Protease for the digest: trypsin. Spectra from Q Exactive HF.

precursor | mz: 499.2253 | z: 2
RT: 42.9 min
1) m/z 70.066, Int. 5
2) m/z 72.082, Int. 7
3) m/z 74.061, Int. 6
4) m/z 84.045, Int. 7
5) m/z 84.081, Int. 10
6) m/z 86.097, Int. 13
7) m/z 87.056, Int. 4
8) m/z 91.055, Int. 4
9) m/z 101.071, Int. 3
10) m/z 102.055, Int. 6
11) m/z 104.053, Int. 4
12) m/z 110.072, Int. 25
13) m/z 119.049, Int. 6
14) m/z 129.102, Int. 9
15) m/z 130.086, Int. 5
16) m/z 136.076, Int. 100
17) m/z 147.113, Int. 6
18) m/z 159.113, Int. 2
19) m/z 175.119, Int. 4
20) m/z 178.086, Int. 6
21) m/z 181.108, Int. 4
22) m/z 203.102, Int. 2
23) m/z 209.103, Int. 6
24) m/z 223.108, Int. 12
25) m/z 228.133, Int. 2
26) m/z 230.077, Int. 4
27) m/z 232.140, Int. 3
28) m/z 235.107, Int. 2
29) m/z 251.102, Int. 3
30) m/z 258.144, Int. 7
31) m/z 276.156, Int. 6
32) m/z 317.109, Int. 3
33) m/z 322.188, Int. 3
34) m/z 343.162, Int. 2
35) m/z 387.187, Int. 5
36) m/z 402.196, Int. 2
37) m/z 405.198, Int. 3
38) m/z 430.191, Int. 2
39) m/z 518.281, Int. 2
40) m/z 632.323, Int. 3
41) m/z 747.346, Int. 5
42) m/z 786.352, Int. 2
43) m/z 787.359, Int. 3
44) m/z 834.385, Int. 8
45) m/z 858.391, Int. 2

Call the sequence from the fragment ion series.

The precursor ion at m/z 499.2253 carries charge 2+, so its neutral mass is 996.436 Da.

y series, read from the C-terminus, starting from water plus a proton (19.018):
y1 147.113: +128.095 = K
y2 276.156: +129.043 = E
y3 405.198: +129.042 = E
y4 518.281: +113.083 = L/I
y5 632.323: +114.042 = N
y6 747.346: +115.023 = D
y7 834.385: +87.039 = S
The last y ion falls 163.06 short of MH+, which corresponds to Y

Matched peptide: YSDNLEEK. Calculated mass: 996.440 Da. The mass differences alone cannot distinguish L from I.

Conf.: 99%
Fragment assignments:
mz,ion
147.113,y1
276.156,y2
405.198,y3
518.281,y4
632.323,y5
747.346,y6
834.385,y7
251.102,b2
129.102,y1-H2O
130.086,y1-NH3
258.144,y2-H2O
387.187,y3-H2O
223.108,a2
228.133,int(NL)
230.077,int(DN)
317.109,int(SDN)
343.162,int(DNL)
430.191,int(SDNL)
84.045,Imm-E-H2O
84.081,Imm-K-NH3
86.097,Imm-L/I
87.056,Imm-N
102.055,Imm-E
136.076,Imm-Y